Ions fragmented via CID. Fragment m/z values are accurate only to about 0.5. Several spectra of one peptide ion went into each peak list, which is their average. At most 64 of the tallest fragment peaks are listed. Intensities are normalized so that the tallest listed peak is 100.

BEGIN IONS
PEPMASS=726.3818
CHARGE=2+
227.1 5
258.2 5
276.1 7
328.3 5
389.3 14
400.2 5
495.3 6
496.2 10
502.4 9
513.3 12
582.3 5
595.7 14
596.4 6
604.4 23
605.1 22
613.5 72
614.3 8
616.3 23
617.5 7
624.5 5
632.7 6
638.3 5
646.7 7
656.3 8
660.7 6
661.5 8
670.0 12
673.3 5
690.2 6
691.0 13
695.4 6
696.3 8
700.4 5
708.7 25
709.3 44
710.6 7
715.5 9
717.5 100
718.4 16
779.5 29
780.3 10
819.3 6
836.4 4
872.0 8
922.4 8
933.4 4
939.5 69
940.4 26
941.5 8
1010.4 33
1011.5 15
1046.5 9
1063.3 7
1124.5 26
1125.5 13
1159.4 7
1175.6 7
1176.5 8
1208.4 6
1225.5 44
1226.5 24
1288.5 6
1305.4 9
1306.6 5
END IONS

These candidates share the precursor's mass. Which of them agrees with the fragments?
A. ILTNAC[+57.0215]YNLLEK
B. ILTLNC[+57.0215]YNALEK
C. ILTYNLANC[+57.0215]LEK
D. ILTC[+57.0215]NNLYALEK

Option A: ILTNAC[+57.0215]YNLLEK. The matched b and y ions number 19 for A, 13 for B, 13 for C and 11 for D.

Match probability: 99%
Annotated peaks: b(2)+ (227.1); y(2)-H2O+ (258.2); y(2)+ (276.1); b(3)+ (328.3); y(3)+ (389.3); b(5)-H2O+ (495.3); b(5)-NH3+ (496.2); y(4)+ (502.4); b(5)+ (513.3); y(10)-H2O++ (604.4); y(10)++ (613.5); y(5)+ (616.3); b(6)-NH3+ (656.3); y(11)++ (670.0); b(6)+ (673.3); precursor-H2O++ (717.5); y(6)+ (779.5); b(7)-NH3+ (819.3); b(7)+ (836.4); y(7)-NH3+ or a(8)+ (922.4); b(8)-NH3+ (933.4); y(7)+ (939.5); y(7)+ iso1 (940.4); y(8)+ (1010.4); y(8)+ iso1 (1011.5); b(9)-NH3+ (1046.5); y(9)+ (1124.5); y(9)+ iso1 (1125.5); b(10)+ (1176.5); y(10)-NH3+ (1208.4); y(10)+ (1225.5); y(10)+ iso1 (1226.5); b(11)-NH3+ (1288.5); b(11)+ (1305.4); b(11)+ iso1 (1306.6)